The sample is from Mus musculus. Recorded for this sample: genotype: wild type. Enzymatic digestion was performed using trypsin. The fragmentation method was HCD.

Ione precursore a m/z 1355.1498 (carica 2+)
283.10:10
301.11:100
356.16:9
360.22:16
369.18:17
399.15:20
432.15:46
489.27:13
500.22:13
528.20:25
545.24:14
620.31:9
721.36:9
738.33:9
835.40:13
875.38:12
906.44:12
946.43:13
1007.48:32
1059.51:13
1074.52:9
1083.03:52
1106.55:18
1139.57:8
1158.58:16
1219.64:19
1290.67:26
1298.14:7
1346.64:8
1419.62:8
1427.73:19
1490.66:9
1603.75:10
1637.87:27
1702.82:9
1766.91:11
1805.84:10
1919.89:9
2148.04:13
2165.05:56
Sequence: DGQMLPGEDEPLHALVTANTMENVK (0.99)
Mods: none
Elemental formula: C114H185N31O41S2
Monoisotopic mass: 2708.2786 Da
Error: +2.4 ppm
Bonds covered: 16 of 24
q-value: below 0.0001
Organism: Mus musculus
Precursor neutral mass: 2708.285 Da
Residues the ladder does not order: D1-Q3, P6-D9, P11-L12, N23-K25
Identified fragments: 360.22 y3+, 489.27 y4+, 620.31 y5+, 721.36 y6+, 835.40 y7+, 906.44 y8+, 1007.48 y9+, 1106.55 y10+, 1219.64 y11+, 1290.67 y12+, 1427.73 y13+, 1637.87 y15+, 1766.91 y16+, 2165.05 y20+, 1083.03 y20++, 1139.57 y21++, 301.11 b3+, 432.15 b4+, 545.24 b5+, 1419.62 b13+, 1490.66 b14+, 1603.75 b15+, 1702.82 b16+, 2148.04 y20-NH3+, 1074.52 y20-NH3++, 283.10 b3-H2O+, 1346.64 precursor-NH3++, 399.15 internal-PGED, 528.20 internal-PGEDE